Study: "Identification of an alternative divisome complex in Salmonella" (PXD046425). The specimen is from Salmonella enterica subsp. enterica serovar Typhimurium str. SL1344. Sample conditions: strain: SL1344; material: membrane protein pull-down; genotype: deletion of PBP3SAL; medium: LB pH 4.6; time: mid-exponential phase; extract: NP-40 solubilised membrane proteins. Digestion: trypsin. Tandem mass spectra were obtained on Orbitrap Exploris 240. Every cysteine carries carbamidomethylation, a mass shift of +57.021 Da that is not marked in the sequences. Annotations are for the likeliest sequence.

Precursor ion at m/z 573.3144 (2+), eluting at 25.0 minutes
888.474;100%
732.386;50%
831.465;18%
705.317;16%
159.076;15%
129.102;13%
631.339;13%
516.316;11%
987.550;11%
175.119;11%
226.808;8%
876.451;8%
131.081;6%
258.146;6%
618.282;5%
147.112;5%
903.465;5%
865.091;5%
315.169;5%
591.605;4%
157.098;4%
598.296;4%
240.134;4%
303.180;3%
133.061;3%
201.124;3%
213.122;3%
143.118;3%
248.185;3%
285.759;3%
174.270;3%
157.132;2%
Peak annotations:
175.119,y1
516.316,y4
631.339,y5
732.386,y6
831.465,y7
888.474,y8
987.550,y9
159.076,b2
258.146,b3
315.169,b4
240.134,b3-H2O
131.081,a2
129.102,int(GV-CO)
157.098,int(GV)
201.124,int(VT)
Putative peptide: TGVGVTDVLER (99%)
Modified residues: none
Molecular formula: C48H84N14O18
Theoretical neutral mass: 1144.6088 Da
Intensity explained: 76%
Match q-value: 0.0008
Neutral mass: 1144.614 Da
Order taken from the database: T1-G2, V8-E10